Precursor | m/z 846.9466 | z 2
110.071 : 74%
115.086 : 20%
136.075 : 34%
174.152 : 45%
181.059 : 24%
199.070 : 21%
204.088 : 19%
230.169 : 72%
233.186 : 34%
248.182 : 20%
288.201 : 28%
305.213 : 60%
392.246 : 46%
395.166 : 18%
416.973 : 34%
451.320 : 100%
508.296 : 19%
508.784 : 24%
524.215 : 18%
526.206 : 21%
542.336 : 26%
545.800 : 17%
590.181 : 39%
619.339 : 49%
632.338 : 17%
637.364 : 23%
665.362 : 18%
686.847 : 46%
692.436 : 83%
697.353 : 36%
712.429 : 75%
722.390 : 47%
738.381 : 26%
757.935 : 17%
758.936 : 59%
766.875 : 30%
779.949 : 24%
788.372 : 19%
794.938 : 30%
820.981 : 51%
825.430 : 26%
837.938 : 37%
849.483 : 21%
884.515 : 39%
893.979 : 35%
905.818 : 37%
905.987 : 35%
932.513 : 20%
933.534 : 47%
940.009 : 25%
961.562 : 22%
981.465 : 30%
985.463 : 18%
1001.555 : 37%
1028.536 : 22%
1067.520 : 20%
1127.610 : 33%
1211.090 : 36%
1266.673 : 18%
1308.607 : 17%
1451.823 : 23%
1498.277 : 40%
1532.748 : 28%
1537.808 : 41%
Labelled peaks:
ion	m/z
y1 +K(tmtpro)	451.320
y3 +NF	712.429
y7	1028.536
b1 +(tmtpro)-S	392.246
b3 +C(cam)L	665.362
b4 +G	722.390
b7 +GSD	981.465
a3	637.364
prec-H2O^2+	837.938
intact tag	305.213
Candidate: (tmtpro)-SC(cam)LGGSDNFK(tmtpro)
Posterior probability: 98%
Also possible: none in contention
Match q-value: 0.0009; Species: Homo sapiens; Precursor neutral mass: 1691.879 Da; Stretches of unproven order: C2-L3, G5-D7, N8-F9

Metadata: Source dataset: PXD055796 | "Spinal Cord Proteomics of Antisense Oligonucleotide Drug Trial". Sample: Homo sapiens. Sample details: run type: fraction series; material: spinal cord tissue; extract: high-pH reversed-phase peptide fraction; fraction: 87. The peptides result from digestion with trypsin. Acquisition: HCD on Orbitrap Astral.